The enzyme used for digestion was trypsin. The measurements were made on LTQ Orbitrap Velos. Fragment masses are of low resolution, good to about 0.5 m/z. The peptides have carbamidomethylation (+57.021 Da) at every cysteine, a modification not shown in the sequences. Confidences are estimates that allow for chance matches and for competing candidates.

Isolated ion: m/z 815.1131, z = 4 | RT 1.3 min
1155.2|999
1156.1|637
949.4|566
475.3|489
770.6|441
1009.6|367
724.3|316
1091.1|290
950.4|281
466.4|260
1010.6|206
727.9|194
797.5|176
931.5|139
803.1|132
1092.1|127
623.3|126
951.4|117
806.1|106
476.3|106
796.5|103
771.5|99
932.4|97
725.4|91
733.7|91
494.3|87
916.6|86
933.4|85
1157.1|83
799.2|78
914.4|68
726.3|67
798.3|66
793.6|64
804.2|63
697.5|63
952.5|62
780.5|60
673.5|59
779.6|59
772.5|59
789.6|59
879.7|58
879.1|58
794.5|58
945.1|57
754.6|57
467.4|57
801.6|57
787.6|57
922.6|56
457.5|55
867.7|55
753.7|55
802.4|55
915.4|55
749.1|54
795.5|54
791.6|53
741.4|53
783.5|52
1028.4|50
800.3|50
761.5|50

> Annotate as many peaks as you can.
  475.3 y8++
  494.3 y4
  623.3 y5
  724.3 y6
  725.4 y6 iso1
  727.9 y12++ or b17+++
  770.6 b18+++
  796.5 y13++
  931.5 y8-H2O
  932.4 y8-H2O iso1
  949.4 y8
  950.4 y8 iso1
  1009.6 b16++
  1091.1 b17++
  1155.2 b18++

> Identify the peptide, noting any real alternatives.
{"FDFPERDDANWLCHTLYQPQTESMTR": 0.99}

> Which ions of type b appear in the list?
b16, b17 and b18.

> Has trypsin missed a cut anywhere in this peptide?
n = 1; after R6.

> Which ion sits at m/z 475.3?
The ion y8++ accounts for m/z 475.3: the last 8 residues (PQTESMTR), charge 2+.